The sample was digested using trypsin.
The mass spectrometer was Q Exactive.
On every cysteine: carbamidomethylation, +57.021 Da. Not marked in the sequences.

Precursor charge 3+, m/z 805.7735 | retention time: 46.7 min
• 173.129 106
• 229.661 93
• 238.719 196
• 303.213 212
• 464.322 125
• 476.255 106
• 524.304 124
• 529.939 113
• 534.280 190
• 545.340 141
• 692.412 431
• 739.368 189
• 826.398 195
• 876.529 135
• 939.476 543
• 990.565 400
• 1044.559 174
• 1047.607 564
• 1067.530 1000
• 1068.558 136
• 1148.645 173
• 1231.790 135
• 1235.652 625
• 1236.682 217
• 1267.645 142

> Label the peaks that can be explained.
y2 303.213
y4 545.340
y5 692.412
y7 876.529
y8 990.565
y9 1047.607
y9^2+ 524.304
y10 1148.645
y11 1235.652
b7 826.398
b8 939.476
b9 1067.530
b9^2+ 534.280
b11 1267.645
a2 173.129
int PRDEIQ 739.368

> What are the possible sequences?
- LSQPRDEIQISTGNALFIEKR (very strong)

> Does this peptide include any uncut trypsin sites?
2 found, after R5 and K20.